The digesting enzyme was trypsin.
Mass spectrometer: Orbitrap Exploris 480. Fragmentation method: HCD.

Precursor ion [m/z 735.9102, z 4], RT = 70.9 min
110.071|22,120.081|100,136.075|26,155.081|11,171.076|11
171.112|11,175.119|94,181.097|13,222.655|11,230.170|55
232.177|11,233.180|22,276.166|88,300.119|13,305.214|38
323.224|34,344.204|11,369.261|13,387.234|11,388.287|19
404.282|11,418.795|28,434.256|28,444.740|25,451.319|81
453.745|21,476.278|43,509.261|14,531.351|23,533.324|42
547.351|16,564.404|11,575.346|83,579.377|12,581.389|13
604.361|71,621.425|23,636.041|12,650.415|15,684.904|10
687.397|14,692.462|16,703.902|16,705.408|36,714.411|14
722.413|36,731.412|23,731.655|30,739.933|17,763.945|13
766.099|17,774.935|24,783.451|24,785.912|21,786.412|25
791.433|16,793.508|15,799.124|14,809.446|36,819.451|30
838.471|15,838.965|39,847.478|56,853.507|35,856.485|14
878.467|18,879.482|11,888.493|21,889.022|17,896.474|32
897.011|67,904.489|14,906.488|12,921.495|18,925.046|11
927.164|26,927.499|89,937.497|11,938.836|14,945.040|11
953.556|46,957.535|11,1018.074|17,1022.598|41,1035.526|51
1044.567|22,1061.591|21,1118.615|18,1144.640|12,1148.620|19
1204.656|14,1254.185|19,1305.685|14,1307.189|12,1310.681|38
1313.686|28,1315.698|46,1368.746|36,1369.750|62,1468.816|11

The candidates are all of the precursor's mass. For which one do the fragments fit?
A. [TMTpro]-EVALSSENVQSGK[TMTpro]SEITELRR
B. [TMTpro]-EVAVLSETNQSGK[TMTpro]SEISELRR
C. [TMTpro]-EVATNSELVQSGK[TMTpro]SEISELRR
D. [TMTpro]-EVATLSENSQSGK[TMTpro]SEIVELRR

Candidate C, [TMTpro]-EVATNSELVQSGK[TMTpro]SEISELRR.

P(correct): 0.99
Annotation: y1 (175.119), b3 (604.361), y13++ (897.011), y12++ (847.478), b7 (1035.526), y14++ (953.556), b2 (533.324), y12-NH3++ (838.965), tag ion (305.214), b4 (705.408), precursor-NH3++++ (731.655), b5 (819.451), b1 (434.256), y11++ (783.451), y11-NH3++ (774.935), precursor-H2O++++ (731.412), y13-NH3++ (888.493), y16++ (1061.591), b8 (1148.620), y20++ (1254.185), y17++ (1118.615), y15++ (1018.074), y10++ (739.933), y12-H2O++ (838.471), b4-H2O (687.397), y19++ (1204.656), b6 (906.488), y14+++ (636.041), y3++ (222.655), y14-NH3++ (945.040), y6++ (387.234)